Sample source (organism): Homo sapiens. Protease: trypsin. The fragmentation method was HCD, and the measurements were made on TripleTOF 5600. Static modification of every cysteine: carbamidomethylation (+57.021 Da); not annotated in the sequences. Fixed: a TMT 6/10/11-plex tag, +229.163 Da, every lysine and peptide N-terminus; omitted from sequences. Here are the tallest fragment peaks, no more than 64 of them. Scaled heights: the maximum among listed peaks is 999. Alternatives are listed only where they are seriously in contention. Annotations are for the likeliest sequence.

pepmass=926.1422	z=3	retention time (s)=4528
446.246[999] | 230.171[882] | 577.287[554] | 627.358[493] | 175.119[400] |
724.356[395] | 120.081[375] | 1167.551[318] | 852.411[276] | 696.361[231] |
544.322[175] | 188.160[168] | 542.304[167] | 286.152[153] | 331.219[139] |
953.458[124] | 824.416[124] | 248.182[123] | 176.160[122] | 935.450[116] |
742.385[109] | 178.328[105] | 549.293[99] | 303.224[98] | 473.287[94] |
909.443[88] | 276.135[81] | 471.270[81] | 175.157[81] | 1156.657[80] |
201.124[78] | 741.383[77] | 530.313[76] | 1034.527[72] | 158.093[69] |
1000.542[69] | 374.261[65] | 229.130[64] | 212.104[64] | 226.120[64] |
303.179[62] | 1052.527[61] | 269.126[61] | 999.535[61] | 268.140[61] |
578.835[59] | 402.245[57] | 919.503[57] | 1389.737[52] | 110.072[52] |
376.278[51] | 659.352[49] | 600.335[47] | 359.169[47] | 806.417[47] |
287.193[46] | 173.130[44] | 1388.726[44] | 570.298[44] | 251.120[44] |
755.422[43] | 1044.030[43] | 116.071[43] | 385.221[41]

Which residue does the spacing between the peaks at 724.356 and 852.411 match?
The observed gap, 128.055, agrees with the residue mass of glutamine (Q), 128.059.

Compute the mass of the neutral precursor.
Taking the proton mass 1.00728 off the m/z and then multiplying by 3 gives 2775.405 Da.

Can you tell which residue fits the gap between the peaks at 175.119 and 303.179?
With a residue mass of 128.059, glutamine (Q) matches the gap of 128.060.

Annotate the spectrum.
| m/z | ion |
|---|---|
| 175.119 | y1 +R |
| 303.179 | y2 +Q |
| 402.245 | y3 +V |
| 473.287 | y4 +A |
| 544.322 | y5 +A |
| 331.219 | b1 +T |
| 446.246 | b2 +D |
| 577.287 | b3 +M |
| 724.356 | b4 +F |
| 852.411 | b5 +Q |
| 953.458 | b6 +T |
| 1052.527 | b7 +V |
| 1167.551 | b8 +D |
| 158.093 | y1-17 |
| 286.152 | y2-17 |
| 385.221 | y3-17 |
| 627.358 | y6-64 |
| 742.385 | y7-64 |
| 935.450 | b6-18 |
| 1034.527 | b7-18 |
| 303.224 | a1 |
| 549.293 | a3 |
| 696.361 | a4 |
| 824.416 | a5 |
| 173.130 | TV-28 internal |
| 201.124 | TV internal |
| 276.135 | FQ internal |
| 530.313 | GKD internal |
| 120.081 | immonium F |
| 230.171 | cleaved tag |

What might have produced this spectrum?
1) TDMFQTVDLFEGKDM[Oxidation]AAVQR - high, 98%

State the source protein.
Transgelin (TAGLN, Q01995), residues 109 to 128.

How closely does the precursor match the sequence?
Theory gives m/z 926.1399; the error is then +2.5 ppm.

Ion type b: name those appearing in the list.
b1, b2, b3, b4, b5, b6, b7 and b8.

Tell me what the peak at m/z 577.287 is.
The ion b3 accounts for m/z 577.287: the first 3 residues (TDM), charge 1+.